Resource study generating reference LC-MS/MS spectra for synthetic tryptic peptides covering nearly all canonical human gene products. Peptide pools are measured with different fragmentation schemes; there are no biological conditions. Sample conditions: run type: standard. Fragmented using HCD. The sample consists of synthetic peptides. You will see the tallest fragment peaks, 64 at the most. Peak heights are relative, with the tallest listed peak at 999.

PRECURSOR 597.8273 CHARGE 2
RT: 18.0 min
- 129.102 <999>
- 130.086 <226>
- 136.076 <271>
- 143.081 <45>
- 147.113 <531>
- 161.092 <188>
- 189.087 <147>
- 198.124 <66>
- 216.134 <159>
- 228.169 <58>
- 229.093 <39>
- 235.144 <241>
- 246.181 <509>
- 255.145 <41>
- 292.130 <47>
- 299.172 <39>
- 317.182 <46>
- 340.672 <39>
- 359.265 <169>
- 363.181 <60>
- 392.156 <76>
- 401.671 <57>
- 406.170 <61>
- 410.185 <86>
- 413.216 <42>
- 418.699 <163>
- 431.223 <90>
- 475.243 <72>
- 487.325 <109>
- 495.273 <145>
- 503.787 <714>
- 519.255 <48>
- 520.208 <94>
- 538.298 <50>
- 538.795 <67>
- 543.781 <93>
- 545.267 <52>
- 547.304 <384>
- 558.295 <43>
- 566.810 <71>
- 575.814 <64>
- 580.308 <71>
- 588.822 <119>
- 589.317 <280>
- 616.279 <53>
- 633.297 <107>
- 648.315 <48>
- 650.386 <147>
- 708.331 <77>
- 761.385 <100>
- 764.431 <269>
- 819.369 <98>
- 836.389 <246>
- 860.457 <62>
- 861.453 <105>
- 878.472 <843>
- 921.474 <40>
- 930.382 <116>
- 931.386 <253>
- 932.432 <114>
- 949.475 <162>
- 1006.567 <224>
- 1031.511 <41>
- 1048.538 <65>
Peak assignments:
- y1, 147.113
- y2, 246.181
- y3, 359.265
- y4, 487.325
- y5, 650.386
- y6, 764.431
- y7, 878.472
- y8, 1006.567
- y8++, 503.787
- y9++, 547.304
- b2, 189.087
- b3, 317.182
- b4, 431.223
- b5, 545.267
- b6, 708.331
- b7, 836.389
- b7++, 418.699
- b8, 949.475
- b8++, 475.243
- b9, 1048.538
- y1-H2O, 129.102
- y1-NH3, 130.086
- y2-H2O, 228.169
- y7-NH3, 861.453
- y8-NH3++, 495.273
- y9-H2O++, 538.298
- y9-NH3++, 538.795
- b3-H2O, 299.172
- b4-H2O, 413.216
- b7-NH3, 819.369
- b7-NH3++, 410.185
- b9-NH3, 1031.511
- a2, 161.092
- a8, 921.474
- precursor-H2O++, 588.822
- precursor-NH3++, 589.317
- internal SK-H2O, 198.124
- internal SK, 216.134
- internal NN, 229.093
- internal YQ, 292.130
- internal NNY, 392.156
- internal NYQ, 406.170
- internal NYQI, 519.255
- Y immonium, 136.076
Proposed peptide: TSKNNYQIVK
Match confidence: 99%
Competing matches: n/a
Mods: none
Molecular formula: C52H87N15O17
Bonds covered: 9 of 9
Measured neutral mass: 1193.640 Da
Order not shown by the fragments: none